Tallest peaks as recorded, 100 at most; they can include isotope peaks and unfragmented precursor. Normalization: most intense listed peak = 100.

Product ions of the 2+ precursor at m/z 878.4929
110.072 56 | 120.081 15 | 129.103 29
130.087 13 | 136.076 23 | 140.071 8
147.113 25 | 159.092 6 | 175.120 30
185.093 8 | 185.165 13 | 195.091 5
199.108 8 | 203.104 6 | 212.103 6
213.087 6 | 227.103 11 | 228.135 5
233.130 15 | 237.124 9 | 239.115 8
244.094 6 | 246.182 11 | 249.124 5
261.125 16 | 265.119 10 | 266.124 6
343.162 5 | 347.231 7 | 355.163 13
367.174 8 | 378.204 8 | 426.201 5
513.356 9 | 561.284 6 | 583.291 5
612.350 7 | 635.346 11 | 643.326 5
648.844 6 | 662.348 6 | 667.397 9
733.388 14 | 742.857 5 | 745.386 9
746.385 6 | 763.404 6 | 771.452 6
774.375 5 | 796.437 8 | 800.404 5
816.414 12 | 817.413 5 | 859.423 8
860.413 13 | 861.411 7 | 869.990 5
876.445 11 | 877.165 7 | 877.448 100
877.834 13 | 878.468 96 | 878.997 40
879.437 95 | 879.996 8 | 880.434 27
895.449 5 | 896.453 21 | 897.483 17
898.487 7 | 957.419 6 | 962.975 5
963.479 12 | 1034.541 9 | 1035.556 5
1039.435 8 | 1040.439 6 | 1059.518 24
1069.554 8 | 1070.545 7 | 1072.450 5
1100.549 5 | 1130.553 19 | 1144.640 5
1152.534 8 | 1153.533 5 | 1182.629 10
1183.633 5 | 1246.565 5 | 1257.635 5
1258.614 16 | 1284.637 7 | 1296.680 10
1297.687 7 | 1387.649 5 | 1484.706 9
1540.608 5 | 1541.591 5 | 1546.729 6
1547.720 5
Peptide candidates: {"VDQLRPMATGLNLTVK": 0.99}
Formula: C76H134N22O23S
Calculated mass: 1754.9713 Da
Precursor error: -0.0 ppm
Intensity explained: 13%
Backbone bonds with an ion: 9 of 15
Marked peaks: y_1-H2O 129.103; y_1-NH3 130.087; y_1 147.113; y_2 246.182; b_3 343.162; y_3 347.231; b_5 612.350; b_12²⁺ 648.844; y_14²⁺ 771.452; b_15-H2O²⁺ 796.437; precursor-NH3²⁺ 869.990; b_10 1069.554; y_11 1144.640; b_11 1182.629; b_11 isotope 1183.633; b_12 1296.680; b_12 isotope 1297.687

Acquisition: The proteins were cleaved with trypsin. Method used for fragmentation: HCD.